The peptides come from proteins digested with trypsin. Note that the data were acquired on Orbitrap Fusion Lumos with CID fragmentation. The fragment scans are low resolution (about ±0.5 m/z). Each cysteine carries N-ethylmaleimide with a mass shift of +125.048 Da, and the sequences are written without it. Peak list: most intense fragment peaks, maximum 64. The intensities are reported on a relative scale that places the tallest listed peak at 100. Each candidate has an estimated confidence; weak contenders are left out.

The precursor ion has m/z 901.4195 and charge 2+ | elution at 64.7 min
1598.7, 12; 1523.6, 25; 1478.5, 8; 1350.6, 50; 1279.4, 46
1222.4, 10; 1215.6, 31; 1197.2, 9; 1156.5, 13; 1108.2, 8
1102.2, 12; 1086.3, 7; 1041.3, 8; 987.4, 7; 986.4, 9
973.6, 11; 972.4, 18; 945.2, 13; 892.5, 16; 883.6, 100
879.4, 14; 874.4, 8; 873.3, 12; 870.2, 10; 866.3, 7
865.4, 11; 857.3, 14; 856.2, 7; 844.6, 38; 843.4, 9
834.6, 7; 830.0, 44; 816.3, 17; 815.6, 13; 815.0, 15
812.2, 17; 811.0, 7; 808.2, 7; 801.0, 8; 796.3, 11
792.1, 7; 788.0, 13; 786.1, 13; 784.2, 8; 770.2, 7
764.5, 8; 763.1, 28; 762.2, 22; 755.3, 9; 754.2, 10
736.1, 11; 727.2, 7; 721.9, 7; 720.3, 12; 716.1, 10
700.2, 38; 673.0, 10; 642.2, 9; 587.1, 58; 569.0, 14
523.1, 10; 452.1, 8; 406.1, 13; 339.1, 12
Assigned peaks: 406.1: y4, 569.0: y5, 716.1: y6, 945.2: y8, 1222.4: y10, 1279.4: y11, 1350.6: y12, 1478.5: y13, 796.3: y14(2+), 844.6: y15(2+), 452.1: b4, 523.1: b5, 857.3: b8, 972.4: b9, 1086.3: b10, 1598.7: b14, 812.2: y7-H2O, 892.5: prec-H2O(2+)
Sequence: LPLQAGNYDNFYSDGK - confident
Precursor mass error: -4.1 ppm